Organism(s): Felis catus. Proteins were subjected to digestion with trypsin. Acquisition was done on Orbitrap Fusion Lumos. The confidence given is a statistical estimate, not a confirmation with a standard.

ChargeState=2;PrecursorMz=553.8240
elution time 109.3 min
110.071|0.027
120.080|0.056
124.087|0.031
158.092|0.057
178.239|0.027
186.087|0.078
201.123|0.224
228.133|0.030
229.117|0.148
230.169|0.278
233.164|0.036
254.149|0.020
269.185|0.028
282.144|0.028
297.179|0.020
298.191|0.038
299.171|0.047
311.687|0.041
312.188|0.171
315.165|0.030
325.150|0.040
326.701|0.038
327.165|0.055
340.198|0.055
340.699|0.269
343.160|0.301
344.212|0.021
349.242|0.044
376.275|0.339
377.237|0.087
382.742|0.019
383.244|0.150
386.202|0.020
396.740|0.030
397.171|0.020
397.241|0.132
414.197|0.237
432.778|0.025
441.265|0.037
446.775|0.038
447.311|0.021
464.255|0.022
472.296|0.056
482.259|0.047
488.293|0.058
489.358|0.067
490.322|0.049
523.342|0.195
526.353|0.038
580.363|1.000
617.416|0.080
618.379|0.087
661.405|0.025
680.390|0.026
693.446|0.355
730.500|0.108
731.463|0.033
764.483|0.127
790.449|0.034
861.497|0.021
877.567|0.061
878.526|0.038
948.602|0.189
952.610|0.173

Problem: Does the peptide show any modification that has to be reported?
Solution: Yes; a TMT 6/10/11-plex tag on K8.

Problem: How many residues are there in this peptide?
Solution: It has 8 residues.

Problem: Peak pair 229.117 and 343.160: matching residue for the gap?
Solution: Peak-to-peak difference 114.043; matches asparagine (N), residue mass 114.043.

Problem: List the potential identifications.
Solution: DLNALGFK[TMT6plex] (confident)

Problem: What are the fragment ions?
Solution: {"y3": 580.363, "y4": 693.446, "y1": 376.275, "b3": 343.160, "tag ion": 230.169, "b4": 414.197, "a2": 201.123, "y2": 523.342, "b2": 229.117, "y5": 764.483, "int. NA": 186.087, "int. NA-CO": 158.092, "imm. F": 120.080, "int. LNA": 299.171, "b3-H2O": 325.150, "y6": 878.526, "a3": 315.165, "int. LN": 228.133, "y6-NH3": 861.497, "b4-NH3": 397.171, "a4": 386.202, "y5^2": 382.742}

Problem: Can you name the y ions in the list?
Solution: y1, y2, y3, y4, y5 and y6.

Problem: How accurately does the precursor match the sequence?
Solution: Calc. m/z 553.8240, error 0.0 ppm.